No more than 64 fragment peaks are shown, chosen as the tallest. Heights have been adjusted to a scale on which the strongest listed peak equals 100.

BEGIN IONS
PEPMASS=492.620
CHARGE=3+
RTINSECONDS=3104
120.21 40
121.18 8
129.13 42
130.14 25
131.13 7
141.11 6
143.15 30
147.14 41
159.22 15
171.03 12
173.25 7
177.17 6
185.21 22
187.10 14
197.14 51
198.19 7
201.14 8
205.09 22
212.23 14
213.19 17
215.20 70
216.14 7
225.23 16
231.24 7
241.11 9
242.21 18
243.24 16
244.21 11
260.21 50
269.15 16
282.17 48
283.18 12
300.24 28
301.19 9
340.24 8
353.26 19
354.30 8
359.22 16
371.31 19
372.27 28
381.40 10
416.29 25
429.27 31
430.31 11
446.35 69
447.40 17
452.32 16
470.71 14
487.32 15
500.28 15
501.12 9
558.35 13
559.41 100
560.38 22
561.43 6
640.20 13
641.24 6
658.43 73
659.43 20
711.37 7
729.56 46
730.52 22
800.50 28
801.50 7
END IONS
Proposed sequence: EIFGAGTAAVISVIK (0.99)
PTMs: none; Matched intensity: 52%; Bond coverage: 8 of 14; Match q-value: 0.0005; Measured neutral mass: 1474.838 Da; Order taken from the database: E1-T7
What each peak is:
| m/z | ion |
|---|---|
| 559.41 | y5 |
| 658.43 | y6 |
| 215.20 | a2 |
| 446.35 | y4 |
| 260.21 | y2 |
| 729.56 | y7 |
| 129.13 | y1-H2O |
| 147.14 | y1 |
| 120.21 | Imm-F |
| 429.27 | b4-H2O or y4-NH3 |
| 800.50 | y8 |
| 730.52 | y7 iso1 |
| 560.38 | y5 iso1 |
| 659.43 | y6 iso1 |
| 242.21 | y2-H2O |
| 447.40 | y4 iso1 |
| 359.22 | y3 |
| 500.28 | b5-H2O |
| 801.50 | y8 iso1 |

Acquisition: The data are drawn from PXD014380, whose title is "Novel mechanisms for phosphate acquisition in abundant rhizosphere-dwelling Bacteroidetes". Sample organism: Flavobacterium sp. 316. Recorded for this sample: strain: DSM2064 (UW101); treatment: phosphate replete; dose: 1.4 mM KH2PO4; medium: Minimal A medium with glucose. Digestion of the proteins employed trypsin. Run on Orbitrap Fusion ETD. Fragment masses are of low resolution, good to about 0.5 m/z.